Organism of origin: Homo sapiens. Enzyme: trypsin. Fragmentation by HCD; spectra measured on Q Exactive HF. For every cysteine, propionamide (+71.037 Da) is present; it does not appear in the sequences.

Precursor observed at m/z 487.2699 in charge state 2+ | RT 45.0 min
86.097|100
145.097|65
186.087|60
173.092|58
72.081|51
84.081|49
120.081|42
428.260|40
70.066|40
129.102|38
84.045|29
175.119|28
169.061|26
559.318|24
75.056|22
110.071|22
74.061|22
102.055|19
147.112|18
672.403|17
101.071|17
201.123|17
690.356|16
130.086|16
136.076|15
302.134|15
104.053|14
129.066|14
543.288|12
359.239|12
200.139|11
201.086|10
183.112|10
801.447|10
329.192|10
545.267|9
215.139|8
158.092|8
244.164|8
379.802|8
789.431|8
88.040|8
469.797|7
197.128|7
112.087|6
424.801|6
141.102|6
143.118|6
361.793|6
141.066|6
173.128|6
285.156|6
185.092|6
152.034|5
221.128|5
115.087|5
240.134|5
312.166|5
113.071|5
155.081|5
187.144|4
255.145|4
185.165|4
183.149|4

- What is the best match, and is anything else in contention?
    TAELAEALR, probability 98%

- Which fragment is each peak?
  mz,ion
175.119,y1 +R
359.239,y3 +AL
559.318,y5 +AE
672.403,y6 +L
801.447,y7 +E
173.092,b2 +TA
302.134,b3 +E
158.092,y1-NH3
155.081,b2-H2O
74.061,a1
145.097,a2
84.045,imm(E-H2O)
86.097,imm(L/I)
102.055,imm(E)
112.087,imm(R-NH3)

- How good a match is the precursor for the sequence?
  Error +1.3 ppm vs. calculated m/z 487.2693.

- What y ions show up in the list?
  y1, y3, y5, y6 and y7.